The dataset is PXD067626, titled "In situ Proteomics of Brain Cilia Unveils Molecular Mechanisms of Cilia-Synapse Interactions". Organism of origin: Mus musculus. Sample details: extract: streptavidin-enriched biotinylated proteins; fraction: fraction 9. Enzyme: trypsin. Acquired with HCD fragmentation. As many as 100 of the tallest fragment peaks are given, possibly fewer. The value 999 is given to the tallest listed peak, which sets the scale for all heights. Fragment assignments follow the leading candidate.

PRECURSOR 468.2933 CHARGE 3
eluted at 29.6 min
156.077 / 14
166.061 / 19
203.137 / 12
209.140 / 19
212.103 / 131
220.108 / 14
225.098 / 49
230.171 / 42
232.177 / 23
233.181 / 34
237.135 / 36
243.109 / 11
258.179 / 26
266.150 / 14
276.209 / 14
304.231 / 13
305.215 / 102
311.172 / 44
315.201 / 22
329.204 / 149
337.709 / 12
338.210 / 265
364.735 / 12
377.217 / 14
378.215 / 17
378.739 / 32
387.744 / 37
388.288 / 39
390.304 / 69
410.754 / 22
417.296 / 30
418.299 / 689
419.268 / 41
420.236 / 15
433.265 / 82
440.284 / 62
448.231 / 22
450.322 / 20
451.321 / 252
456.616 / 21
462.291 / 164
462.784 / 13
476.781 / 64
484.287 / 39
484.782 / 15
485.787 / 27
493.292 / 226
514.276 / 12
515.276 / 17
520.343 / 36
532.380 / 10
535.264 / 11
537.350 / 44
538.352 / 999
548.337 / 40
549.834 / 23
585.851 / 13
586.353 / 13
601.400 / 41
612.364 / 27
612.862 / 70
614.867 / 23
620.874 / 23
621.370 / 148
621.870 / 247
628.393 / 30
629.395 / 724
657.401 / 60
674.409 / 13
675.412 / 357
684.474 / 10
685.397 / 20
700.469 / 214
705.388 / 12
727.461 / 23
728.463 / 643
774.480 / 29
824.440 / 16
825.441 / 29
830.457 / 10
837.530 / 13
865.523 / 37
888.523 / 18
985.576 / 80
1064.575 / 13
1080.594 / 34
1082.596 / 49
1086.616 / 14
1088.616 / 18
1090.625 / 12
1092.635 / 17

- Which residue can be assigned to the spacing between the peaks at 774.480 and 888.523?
  Peak-to-peak difference 114.043; matches asparagine (N), residue mass 114.043.

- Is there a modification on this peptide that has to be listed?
  Modified: yes (a TMTpro tag on the N-terminus and a TMTpro tag on K7).

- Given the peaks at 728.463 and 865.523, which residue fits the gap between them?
  The interval measures 137.060 and matches histidine (H), residue mass 137.059.

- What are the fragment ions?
  y(1) +K[TMTpro] = 451.32 | y(2) +S = 538.35 | y(3) +H = 675.41 | y(3) 2+ = 338.21 | y(4) +V = 774.48 | y(4) 2+ = 387.74 | y(5) +N = 888.52 | y(6) +P = 985.58 | y(6) 2+ = 493.29 | b(1) +[TMTpro]-L = 418.30 | b(3) +PN = 629.40 | b(4) +V = 728.46 | b(5) +H = 865.52 | b(5) 2+ = 433.27 | b(6) 2+ +S = 476.78 | y(2)-H2O = 520.34 | y(3)-H2O = 657.40 | y(3)-H2O 2+ = 329.20 | y(4)-H2O 2+ = 378.74 | y(6)-H2O 2+ = 484.29 | y(6)-NH3 2+ = 484.78 | b(3)-NH3 = 612.36 | a(1) = 390.30 | a(3) = 601.40 | a(4) = 700.47 | a(5) = 837.53 | precursor-H2O 3+ = 462.29 | internal VH-CO = 209.14 | internal PN = 212.10 | internal HS = 225.10 | internal VH = 237.14 | internal PNV = 311.17 | internal PNVH = 448.23 | internal PNVHS = 535.26 | tag ion = 305.22

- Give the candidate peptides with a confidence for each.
  * [TMTpro]-LPNVHSK[TMTpro]	firm, 99%

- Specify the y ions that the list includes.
  y1, y2, y3, y4, y5 and y6.